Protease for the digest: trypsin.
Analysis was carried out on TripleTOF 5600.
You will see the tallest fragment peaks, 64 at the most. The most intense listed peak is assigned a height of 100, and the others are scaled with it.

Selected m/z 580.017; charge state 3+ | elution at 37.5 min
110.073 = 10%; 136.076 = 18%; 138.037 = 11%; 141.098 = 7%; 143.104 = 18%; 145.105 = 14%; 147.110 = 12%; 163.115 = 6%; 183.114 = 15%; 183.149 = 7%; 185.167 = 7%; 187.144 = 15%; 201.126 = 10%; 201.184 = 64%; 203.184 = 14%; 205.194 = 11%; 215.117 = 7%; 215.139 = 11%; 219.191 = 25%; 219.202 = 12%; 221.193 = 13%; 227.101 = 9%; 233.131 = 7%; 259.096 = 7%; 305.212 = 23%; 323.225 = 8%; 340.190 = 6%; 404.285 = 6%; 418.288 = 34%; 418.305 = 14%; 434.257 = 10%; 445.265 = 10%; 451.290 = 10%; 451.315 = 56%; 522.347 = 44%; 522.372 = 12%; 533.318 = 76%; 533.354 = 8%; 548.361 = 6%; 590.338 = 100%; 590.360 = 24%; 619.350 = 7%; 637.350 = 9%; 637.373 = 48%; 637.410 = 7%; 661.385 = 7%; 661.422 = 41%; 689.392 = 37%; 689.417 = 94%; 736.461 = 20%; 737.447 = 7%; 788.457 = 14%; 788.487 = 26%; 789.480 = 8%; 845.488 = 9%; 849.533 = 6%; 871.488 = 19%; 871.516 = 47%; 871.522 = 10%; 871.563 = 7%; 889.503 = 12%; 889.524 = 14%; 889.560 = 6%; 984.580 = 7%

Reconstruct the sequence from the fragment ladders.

The precursor, m/z 580.017 with charge state 3+, has neutral mass 1737.029 Da.

Take water plus a proton (19.018) as the start and read the y series from the C-terminus:
y1 451.315: +432.297 = K(+304.21)
y2 522.347: +71.032 = A
y3 637.373: +115.026 = D
y4 736.461: +99.088 = V
y5 849.533: +113.072 = L/I
Step from the last y ion to MH+: 888.50 = an open gap

b ions read from the N-terminal end; the starting point is a proton (1.007):
b1 418.288: +417.281 = L/I with the terminal +304.21
b2 533.318: +115.030 = D
b3 590.338: +57.020 = G
b4 689.417: +99.079 = V
b5 788.487: +99.070 = V
b6 889.524: +101.037 = T

[iTRAQ8plex]-LDGVVTLVDAK[iTRAQ8plex] is the matched peptide, and its calculated mass is 1737.050 Da. These steps cannot tell L from I.

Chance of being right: 99%
Matched peaks:
y1 451.315
y2 522.347
y3 637.373
y4 736.461
y5 849.533
b1 418.288
b2 533.318
b3 590.338
b4 689.417
b5 788.487
b6 889.524
b6-H2O 871.516
b7-H2O 984.580
int(TL-CO) 187.144
int(TL) 215.139
cleaved tag 305.212